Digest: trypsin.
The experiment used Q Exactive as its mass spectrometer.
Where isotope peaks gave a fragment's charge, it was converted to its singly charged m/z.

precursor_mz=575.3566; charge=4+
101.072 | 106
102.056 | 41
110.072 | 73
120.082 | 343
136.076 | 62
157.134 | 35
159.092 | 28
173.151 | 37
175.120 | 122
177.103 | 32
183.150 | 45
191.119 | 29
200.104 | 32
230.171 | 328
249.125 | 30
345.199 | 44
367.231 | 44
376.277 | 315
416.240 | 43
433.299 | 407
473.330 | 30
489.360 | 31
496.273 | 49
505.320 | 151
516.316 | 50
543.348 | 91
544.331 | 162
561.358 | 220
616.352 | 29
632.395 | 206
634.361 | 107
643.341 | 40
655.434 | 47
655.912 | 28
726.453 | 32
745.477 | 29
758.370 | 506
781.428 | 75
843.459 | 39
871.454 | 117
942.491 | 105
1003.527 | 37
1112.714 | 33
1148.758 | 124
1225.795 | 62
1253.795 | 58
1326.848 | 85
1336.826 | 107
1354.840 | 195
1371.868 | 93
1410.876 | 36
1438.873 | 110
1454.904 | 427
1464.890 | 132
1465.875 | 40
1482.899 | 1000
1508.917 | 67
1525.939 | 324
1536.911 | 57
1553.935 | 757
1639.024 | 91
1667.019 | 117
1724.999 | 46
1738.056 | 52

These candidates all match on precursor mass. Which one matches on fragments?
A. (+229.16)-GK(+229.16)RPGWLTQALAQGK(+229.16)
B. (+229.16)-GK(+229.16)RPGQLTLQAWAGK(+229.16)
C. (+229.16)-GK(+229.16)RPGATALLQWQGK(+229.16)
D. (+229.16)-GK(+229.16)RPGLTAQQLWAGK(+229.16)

Answer: A
Count the b and y ions that match: 11 for A, 2 for B, 5 for C and 3 for D.

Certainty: confident, 99%
What each peak is: Imm-Q = 101.07, Imm-W = 159.09, QA internal = 200.10, cleaved tag = 230.17, y1 = 376.28, y2 = 433.30, y3-H2O = 543.35, y3-NH3 = 544.33, y3 = 561.36, y4 = 632.40, y5 = 745.48, a7 = 1225.80, b7 = 1253.80, a8 = 1326.85, b8-H2O = 1336.83, b8 = 1354.84, a9 = 1454.90, b9-H2O = 1464.89, b9-NH3 = 1465.88, b9 = 1482.90, a10 = 1525.94, b10-NH3 = 1536.91, b10 = 1553.94, a11 = 1639.02, b11 = 1667.02, b12 = 1738.06